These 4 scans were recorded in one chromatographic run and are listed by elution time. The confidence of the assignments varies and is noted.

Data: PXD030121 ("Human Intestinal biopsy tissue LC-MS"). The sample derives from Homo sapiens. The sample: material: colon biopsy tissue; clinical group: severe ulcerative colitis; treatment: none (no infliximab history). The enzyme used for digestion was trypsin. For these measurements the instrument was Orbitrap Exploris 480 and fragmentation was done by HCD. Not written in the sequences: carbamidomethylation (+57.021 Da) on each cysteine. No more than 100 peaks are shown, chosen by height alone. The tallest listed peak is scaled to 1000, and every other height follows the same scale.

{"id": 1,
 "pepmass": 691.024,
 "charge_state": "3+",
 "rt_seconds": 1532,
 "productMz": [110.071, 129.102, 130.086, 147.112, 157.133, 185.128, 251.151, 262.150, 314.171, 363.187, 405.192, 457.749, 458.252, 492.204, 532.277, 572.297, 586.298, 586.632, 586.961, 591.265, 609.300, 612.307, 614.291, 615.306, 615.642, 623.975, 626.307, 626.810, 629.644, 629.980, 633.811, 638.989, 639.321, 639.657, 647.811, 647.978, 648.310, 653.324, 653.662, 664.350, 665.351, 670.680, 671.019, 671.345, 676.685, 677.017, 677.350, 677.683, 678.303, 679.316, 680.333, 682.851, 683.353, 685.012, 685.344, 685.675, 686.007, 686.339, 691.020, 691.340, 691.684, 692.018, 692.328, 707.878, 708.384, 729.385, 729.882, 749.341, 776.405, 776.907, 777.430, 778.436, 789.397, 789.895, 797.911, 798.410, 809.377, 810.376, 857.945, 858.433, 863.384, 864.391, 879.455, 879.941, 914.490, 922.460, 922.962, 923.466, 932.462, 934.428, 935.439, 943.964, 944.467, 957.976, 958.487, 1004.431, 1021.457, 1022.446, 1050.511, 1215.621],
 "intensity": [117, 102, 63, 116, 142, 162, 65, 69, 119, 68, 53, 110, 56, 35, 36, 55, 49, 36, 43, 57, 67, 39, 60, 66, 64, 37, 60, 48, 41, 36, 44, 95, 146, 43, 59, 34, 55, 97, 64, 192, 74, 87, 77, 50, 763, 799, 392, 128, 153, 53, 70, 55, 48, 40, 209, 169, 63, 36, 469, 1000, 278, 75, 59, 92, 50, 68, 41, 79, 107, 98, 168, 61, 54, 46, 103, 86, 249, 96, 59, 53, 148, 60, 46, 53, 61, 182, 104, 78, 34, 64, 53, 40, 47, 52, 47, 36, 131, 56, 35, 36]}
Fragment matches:
| m/z | ion |
|---|---|
| 147.112 | y1 +K |
| 363.187 | y3 +SE |
| 664.350 | y6 +STL |
| 777.430 | y7 +L |
| 914.490 | y8 +H |
| 457.749 | y8^2 |
| 1215.621 | y11 +ATE |
| 729.385 | y13^2 +AK[+43.0058] |
| 797.911 | y14^2 +H |
| 586.632 | y15^3 +Y |
| 943.964 | y16^2 +E |
| 629.644 | y16^3 |
| 653.324 | y17^3 +A |
| 185.128 | b2 +LA |
| 314.171 | b3 +E |
| 614.291 | b5 +YH |
| 647.811 | b11^2 |
| 129.102 | y1-18 |
| 130.086 | y1-17 |
| 157.133 | a2 |
| 586.298 | a5 |
| 685.012 | parent-18^3 |
| 685.344 | parent-17^3 |
| 691.020 | parent^3 |
| 110.071 | Imm-H |
| 458.252 | y8^2 isotope |
| 629.980 | y16^3 isotope |
| 648.310 | b11^2 isotope |
| 653.662 | y17^3 isotope |
| 665.351 | y6 isotope |
| 685.675 | parent-17^3 isotope |
| 686.007 | parent-17^3 2nd isotope |
| 686.339 | parent-17^3 3rd isotope |
| 729.882 | y13^2 isotope |
| 778.436 | y7 isotope |
| 798.410 | y14^2 isotope |
| 944.467 | y16^2 isotope |
Rank 1: LAEYHAK[+43.0058]ATEHLSTLSEK - probable
Theoretical neutral mass: 2070.0382 Da
Backbone bonds with an ion: 11 of 17
From protein: Apolipoprotein A-I (APOA1, P02647)
Order not shown by the fragments: A6-K7, A8-E10, S13-L15, S16-E17

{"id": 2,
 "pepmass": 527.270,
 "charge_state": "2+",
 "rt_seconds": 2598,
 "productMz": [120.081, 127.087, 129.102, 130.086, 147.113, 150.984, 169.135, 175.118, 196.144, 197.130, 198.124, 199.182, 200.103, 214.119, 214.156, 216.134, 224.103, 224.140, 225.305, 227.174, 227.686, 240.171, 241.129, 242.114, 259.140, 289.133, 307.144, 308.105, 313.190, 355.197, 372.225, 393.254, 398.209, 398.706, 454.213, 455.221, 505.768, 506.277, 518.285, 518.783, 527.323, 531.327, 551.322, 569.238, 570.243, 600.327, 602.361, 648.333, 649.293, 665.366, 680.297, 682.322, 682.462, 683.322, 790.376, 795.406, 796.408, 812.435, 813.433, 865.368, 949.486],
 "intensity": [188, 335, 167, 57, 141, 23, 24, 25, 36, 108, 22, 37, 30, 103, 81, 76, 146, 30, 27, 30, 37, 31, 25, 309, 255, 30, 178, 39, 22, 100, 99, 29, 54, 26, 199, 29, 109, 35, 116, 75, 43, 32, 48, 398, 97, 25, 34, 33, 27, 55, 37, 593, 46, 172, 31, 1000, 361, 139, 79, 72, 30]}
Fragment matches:
| m/z | ion |
|---|---|
| 147.113 | y1 +K |
| 307.144 | y2 +C |
| 454.213 | y3 +F |
| 569.238 | y4 +D |
| 682.322 | y5 +L |
| 795.406 | y6 +L |
| 398.209 | y6^2 |
| 259.140 | b2 +SK[+43.0058] |
| 372.225 | b3 +L |
| 129.102 | y1-18 |
| 130.086 | y1-17 |
| 289.133 | y2-18 |
| 949.486 | y7-17 |
| 241.129 | b2-18 |
| 242.114 | b2-17 |
| 355.197 | b3-17 |
| 199.182 | internal LL-28 |
| 227.174 | internal LL |
| 308.105 | internal FC |
| 120.081 | Imm-F |
| 570.243 | y4 isotope |
| 683.322 | y5 isotope |
| 796.408 | y6 isotope |
Rank 1: SK[+43.0058]LLDFCK - probable
Theoretical neutral mass: 1052.5325 Da
Backbone bonds with an ion: 6 of 7
Order not shown by the fragments: S1-K2

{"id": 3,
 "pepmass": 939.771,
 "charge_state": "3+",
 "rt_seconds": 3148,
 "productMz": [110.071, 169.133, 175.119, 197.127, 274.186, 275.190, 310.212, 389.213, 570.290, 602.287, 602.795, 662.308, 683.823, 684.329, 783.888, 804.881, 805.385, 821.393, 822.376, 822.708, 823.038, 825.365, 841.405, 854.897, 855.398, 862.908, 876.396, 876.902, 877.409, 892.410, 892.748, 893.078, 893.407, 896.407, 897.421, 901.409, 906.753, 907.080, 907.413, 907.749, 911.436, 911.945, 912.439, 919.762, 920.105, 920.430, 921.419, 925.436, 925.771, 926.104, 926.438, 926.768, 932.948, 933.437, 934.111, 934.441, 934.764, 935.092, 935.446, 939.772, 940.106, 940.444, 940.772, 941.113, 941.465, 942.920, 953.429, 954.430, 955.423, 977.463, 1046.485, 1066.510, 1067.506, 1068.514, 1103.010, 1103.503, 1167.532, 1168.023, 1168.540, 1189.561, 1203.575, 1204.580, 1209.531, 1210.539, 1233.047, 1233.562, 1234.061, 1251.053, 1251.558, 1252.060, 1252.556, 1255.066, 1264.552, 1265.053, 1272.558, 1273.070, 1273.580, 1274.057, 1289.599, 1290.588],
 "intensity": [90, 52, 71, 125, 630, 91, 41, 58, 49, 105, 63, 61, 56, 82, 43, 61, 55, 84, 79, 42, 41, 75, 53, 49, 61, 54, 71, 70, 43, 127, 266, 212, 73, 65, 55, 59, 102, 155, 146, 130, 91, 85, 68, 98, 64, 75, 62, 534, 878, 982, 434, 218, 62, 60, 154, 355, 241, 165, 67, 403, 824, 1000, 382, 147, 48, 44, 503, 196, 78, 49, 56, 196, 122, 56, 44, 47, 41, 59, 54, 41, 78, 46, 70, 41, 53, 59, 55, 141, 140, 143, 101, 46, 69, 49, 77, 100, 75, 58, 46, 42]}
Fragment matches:
| m/z | ion |
|---|---|
| 175.119 | y1 +R |
| 274.186 | y2 +V |
| 389.213 | y3 +D |
| 662.308 | y6 +TGD |
| 825.365 | y7 +Y |
| 896.407 | y8 +A |
| 953.429 | y9 +G |
| 1066.510 | y10 +L |
| 1203.575 | y11 +H |
| 602.287 | y11^2 |
| 683.823 | y12^2 +Y |
| 804.881 | y14^2 +AK[+43.0058] |
| 906.753 | y23^3 |
| 197.127 | b2 +VP |
| 310.212 | b3 +I |
| 570.290 | b5 +ME |
| 684.329 | b6 +N |
| 821.393 | b7 +H |
| 1209.531 | b10 +ICD |
| 876.396 | b14^2 |
| 932.948 | b15^2 +L |
| 1272.558 | b22^2 |
| 169.133 | a2 |
| 934.111 | parent-17^3 |
| 939.772 | parent^3 |
| 110.071 | Imm-H |
| 275.190 | y2 isotope |
| 805.385 | y14^2 isotope |
| 876.902 | b14^2 isotope |
| 877.409 | b14^2 2nd isotope |
| 907.080 | y23^3 isotope |
| 907.413 | y23^3 2nd isotope |
| 907.749 | y23^3 3rd isotope |
| 934.441 | parent-17^3 isotope |
| 940.106 | parent^3 isotope |
| 940.444 | parent^3 2nd isotope |
| 940.772 | parent^3 3rd isotope |
| 954.430 | y9 isotope |
| 1067.506 | y10 isotope |
| 1068.514 | y10 2nd isotope |
| 1204.580 | y11 isotope |
| 1210.539 | b10 isotope |
| 1273.070 | b22^2 isotope |
| 1273.580 | b22^2 2nd isotope |
Rank 1: VPIMENHICDAK[+43.0058]YHLGAYTGDDVR - probable
Theoretical neutral mass: 2816.3010 Da
Backbone bonds with an ion: 17 of 23
Order not shown by the fragments: M4-E5, I8-D10, A11-K12, T19-D21

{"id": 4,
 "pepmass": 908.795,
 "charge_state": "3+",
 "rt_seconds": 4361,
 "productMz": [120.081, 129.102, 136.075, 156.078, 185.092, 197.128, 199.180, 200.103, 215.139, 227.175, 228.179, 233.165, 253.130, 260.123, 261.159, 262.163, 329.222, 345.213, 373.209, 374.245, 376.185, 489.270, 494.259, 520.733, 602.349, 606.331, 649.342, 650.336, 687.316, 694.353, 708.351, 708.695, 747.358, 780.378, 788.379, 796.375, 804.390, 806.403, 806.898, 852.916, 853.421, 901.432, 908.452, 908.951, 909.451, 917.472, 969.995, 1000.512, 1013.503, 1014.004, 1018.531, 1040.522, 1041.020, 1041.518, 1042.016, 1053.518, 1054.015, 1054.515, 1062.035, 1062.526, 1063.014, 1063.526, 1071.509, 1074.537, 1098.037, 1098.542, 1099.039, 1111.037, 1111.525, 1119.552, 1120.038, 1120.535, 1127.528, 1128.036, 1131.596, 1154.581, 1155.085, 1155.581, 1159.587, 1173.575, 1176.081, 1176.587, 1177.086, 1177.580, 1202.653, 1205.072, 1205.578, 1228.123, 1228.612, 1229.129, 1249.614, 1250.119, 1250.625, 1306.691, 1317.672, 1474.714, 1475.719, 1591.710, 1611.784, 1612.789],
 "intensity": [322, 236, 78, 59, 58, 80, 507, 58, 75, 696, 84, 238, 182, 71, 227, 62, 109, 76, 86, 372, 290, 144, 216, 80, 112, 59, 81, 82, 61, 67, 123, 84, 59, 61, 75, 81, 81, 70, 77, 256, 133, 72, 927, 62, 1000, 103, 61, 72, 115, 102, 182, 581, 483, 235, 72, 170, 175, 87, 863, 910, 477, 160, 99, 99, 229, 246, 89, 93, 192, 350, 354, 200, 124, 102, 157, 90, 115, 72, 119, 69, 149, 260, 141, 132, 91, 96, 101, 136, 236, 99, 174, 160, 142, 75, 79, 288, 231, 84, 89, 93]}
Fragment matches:
| m/z | ion |
|---|---|
| 494.259 | y4 |
| 1474.714 | y13 |
| 1611.784 | y14 +H |
| 806.403 | y14^2 |
| 969.995 | y17^2 +GK[+43.0058]V |
| 1013.503 | y18^2 +S |
| 1062.035 | y19^2 +P |
| 1119.552 | y20^2 +D |
| 1176.081 | y21^2 +L |
| 1249.614 | y22^2 +F |
| 227.175 | b2 +IL |
| 374.245 | b3 +F |
| 602.349 | b5 +LD |
| 129.102 | y1-18 |
| 1053.518 | y19-17^2 |
| 1111.037 | y20-17^2 |
| 199.180 | a2 |
| 376.185 | internal FLD |
| 489.270 | internal LFLD |
| 649.342 | internal PSGK[+43.0058]VH |
| 120.081 | Imm-F |
| 136.075 | Imm-Y |
| 228.179 | b2 isotope |
| 806.898 | y14^2 isotope |
| 1014.004 | y18^2 isotope |
| 1054.015 | y19-17^2 isotope |
| 1054.515 | y19-17^2 2nd isotope |
| 1176.587 | y21^2 isotope |
| 1177.086 | y21^2 2nd isotope |
| 1177.580 | y21^2 3rd isotope |
| 1250.119 | y22^2 isotope |
| 1250.625 | y22^2 2nd isotope |
| 1475.719 | y13 isotope |
| 1612.789 | y14 isotope |
Rank 1: ILFLDPSGK[+43.0058]VHPEIINENGNPSYK - uncertain